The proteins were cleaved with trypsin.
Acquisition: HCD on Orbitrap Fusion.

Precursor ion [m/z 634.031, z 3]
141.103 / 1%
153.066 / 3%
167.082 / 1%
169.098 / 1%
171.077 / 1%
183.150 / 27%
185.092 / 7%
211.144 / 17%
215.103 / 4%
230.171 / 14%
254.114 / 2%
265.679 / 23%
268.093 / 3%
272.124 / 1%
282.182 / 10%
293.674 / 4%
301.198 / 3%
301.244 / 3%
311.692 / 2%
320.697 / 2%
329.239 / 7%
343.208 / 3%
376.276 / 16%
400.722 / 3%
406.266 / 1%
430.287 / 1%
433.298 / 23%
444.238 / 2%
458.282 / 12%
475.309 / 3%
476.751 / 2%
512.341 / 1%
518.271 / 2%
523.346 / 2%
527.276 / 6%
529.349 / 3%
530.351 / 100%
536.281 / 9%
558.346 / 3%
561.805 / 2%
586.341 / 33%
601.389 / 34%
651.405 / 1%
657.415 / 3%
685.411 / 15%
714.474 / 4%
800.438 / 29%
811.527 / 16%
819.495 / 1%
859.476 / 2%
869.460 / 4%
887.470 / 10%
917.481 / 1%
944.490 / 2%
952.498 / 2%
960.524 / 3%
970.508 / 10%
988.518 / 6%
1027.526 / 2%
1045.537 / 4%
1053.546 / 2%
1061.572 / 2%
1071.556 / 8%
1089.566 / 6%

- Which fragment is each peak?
  530.351 (y3); 601.389 (y4); 586.341 (b3); 800.438 (b5); 183.150 (internal-PI-CO); 433.298 (y2); 265.679 (y3(2+)); 211.144 (internal-PI); 376.276 (y1); 811.527 (y6); 685.411 (b4); 230.171 (cleaved tag); 458.282 (b2); 887.470 (b6); 282.182 (internal-PIA); 970.508 (b7-H2O); 1071.556 (b8-H2O); 329.239 (b1); 988.518 (b7); 1089.566 (b8); 714.474 (y5); 869.460 (b6-H2O); 215.103 (internal-VD); 558.346 (a3); 657.415 (a4); 301.198 (y4(2+)); 301.244 (a1); 960.524 (a7); 1061.572 (a8); 859.476 (a6); 406.266 (y6(2+)); 141.103 (internal-AP-CO); 169.098 (internal-AP); 430.287 (a2); 512.341 (y3-H2O)

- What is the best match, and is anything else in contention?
  - (+229.16)-VEQVDSTTPIAPGK(+229.16) [firm, 99%]

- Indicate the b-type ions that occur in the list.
  b1, b2, b3, b4, b5, b6, b7 and b8.

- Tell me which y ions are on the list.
  y1, y2, y3, y4, y5 and y6.